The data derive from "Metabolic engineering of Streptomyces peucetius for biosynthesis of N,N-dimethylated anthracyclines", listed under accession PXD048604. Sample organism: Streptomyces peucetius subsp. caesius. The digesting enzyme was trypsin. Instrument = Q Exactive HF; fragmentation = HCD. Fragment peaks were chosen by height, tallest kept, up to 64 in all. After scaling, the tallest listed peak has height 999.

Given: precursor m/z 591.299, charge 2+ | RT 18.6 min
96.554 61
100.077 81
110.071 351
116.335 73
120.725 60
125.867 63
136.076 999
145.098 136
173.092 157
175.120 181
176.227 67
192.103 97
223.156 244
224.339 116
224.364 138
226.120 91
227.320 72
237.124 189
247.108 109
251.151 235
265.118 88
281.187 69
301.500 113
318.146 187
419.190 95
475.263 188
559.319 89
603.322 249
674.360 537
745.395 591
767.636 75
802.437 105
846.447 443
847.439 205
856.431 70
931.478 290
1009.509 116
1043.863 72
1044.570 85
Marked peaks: 175.120: y(1) +R | 475.263: y(4) +AQT | 603.322: y(5) +Q | 674.360: y(6) +A | 745.395: y(7) +A | 846.447: y(8) +T | 1009.509: y(9) +Y | 173.092: b(2) +AT | 318.146: b(3)-H2O | 419.190: b(4)-H2O | 145.098: a(2) | 237.124: int(TY-CO) | 247.108: int(TY-H2O) | 265.118: int(TY) | 136.076: Imm-Y
Best candidate: ATYTAAQAQTR
P(correct): 99%
Formula: C49H80N16O18
Bond coverage: 7 of 10
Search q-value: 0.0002
Species: Streptomyces peucetius
Measured neutral mass: 1180.583 Da